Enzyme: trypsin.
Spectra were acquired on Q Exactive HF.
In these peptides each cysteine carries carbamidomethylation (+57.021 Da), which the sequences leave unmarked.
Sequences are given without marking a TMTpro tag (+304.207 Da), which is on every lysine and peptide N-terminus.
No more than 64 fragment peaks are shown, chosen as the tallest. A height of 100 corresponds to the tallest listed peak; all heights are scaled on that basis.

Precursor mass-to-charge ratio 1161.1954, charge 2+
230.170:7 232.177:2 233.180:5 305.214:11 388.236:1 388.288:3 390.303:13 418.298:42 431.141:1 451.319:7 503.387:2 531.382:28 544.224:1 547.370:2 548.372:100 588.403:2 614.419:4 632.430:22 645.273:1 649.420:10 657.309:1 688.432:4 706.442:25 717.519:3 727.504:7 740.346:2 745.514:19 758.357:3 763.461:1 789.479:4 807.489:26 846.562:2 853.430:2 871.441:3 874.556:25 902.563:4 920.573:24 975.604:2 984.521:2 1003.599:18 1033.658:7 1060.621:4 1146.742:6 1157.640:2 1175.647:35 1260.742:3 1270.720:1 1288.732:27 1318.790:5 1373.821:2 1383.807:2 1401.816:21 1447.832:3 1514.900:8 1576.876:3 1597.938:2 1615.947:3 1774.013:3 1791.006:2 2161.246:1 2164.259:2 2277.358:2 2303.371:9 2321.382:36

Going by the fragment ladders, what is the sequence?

The precursor m/z of 1161.1954 at charge 2+ translates to a neutral mass of 2320.376 Da.

y series, C-terminal residue first, counted from water plus a proton (19.018):
y1 451.319: +432.301 = K(+304.21)
y2 548.372: +97.053 = P
y3 649.420: +101.048 = T
y4 706.442: +57.022 = G
y5 807.489: +101.047 = T
y6 920.573: +113.084 = L/I
y7 1033.658: +113.085 = L/I
y8 1146.742: +113.084 = L/I
y10 1318.790: +172.048 = a gap that may be D + G (this step gives no order)
y11 1447.832: +129.042 = E
y12 1576.876: +129.044 = E
y14 1791.006: +214.130 = a gap that may be L/I + T (this step gives no order)
Between the last y ion and the whole peptide (MH+): 530.38 = possibly L/I + L/I, after taking off the terminal +304.21

b fragments, read from the N-terminus, starting with one proton (1.007):
b1 418.298: +417.291 = L/I with the terminal +304.21
b2 531.382: +113.084 = L/I
b3 632.430: +101.048 = T
b4 745.514: +113.084 = L/I
b5 874.556: +129.042 = E
b6 1003.599: +129.043 = E
b7 1060.621: +57.022 = G
b8 1175.647: +115.026 = D
b9 1288.732: +113.085 = L/I
b10 1401.816: +113.084 = L/I
b11 1514.900: +113.084 = L/I
b12 1615.947: +101.047 = T
b14 1774.013: +158.066 = a gap that may be A + S, or G + T (this step gives no order)
Delta (MH+ - H2O - last b): 529.36 = a gap that may be K(+304.21) + P (this step gives no order)

The peptide assignment is IITLEEGDLILTGTPK, for which the calculated mass is 2320.375 Da. Caveat: nothing in these steps tells L from I.

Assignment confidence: very strong, 99%
Peak labels: 548.372 y(2), 418.298 b(1), 2321.382 parent, 1175.647 b(8), 531.382 b(2), 1288.732 b(9), 807.489 y(5), 706.442 y(4), 874.556 b(5), 920.573 y(6), 632.430 b(3), 1401.816 b(10), 745.514 b(4), 1003.599 b(6), 390.303 a(1), 305.214 intact tag, 649.420 y(3), 1514.900 b(11), 1033.658 y(7), 451.319 y(1), 727.504 b(4)-H2O, 1146.742 y(8), 1318.790 y(10), 1060.621 b(7), 688.432 y(4)-H2O, 902.563 y(6)-H2O, 614.419 b(3)-H2O, 789.479 y(5)-H2O, 1774.013 b(14), 1260.742 a(9), 717.519 a(4), 1615.947 b(12), 1447.832 y(11), 1576.876 y(12), 1157.640 b(8)-H2O, 846.562 a(5), 503.387 a(2), 1373.821 a(10), 1791.006 y(14), 1383.807 b(10)-H2O, 975.604 a(6), 1597.938 b(12)-H2O, 431.141 int EEGD, 1270.720 b(9)-H2O